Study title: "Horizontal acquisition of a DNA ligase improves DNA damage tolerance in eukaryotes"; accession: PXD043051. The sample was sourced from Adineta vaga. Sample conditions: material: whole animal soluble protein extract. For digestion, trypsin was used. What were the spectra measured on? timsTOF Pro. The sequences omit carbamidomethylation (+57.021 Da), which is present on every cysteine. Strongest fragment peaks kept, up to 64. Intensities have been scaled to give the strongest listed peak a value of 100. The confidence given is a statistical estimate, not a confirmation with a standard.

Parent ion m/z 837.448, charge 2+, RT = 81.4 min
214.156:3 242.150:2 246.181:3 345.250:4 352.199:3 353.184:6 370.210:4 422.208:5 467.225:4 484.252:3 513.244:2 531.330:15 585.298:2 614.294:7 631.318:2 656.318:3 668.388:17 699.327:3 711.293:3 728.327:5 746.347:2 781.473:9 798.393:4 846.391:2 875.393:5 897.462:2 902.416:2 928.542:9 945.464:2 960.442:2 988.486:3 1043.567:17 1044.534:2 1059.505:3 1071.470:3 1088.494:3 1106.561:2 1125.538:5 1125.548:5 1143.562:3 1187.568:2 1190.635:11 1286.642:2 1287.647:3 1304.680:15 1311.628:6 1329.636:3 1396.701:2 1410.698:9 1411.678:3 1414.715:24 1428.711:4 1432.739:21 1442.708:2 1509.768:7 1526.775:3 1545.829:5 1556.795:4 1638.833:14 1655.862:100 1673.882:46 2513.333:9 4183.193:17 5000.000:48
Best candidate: QIQNFDFLHWVVK
Confidence in the match: high
Next best: none close
PTMs: none
Molecular formula: C81H116N20O19
Calculated mass: 1672.8726 Da
Matched intensity: 48%
Backbone bonds with an ion: 11 of 12
Measured neutral mass: 1672.881 Da
Residues whose order the peaks leave open: V12-K13
Annotated peaks: 246.181: y2+, 345.250: y3+, 531.330: y4+, 668.388: y5+, 781.473: y6+, 928.542: y7+, 1043.567: y8+, 1190.635: y9+, 1304.680: y10+, 1432.739: y11+, 1545.829: y12+, 242.150: b2+, 370.210: b3+, 484.252: b4+, 631.318: b5+, 746.347: b6+, 1143.562: b9+, 1329.636: b10+, 1428.711: b11+, 1287.647: y10-NH3+, 352.199: b3-H2O+, 353.184: b3-NH3+, 467.225: b4-NH3+, 614.294: b5-NH3+, 988.486: b8-H2O+, 1125.548: b9-H2O+, 1311.628: b10-H2O+, 656.318: b10-H2O++, 1410.698: b11-H2O+, 1411.678: b11-NH3+, 1509.768: b12-H2O+, 214.156: a2+, 1673.882: parent+, 513.244: int. DFLH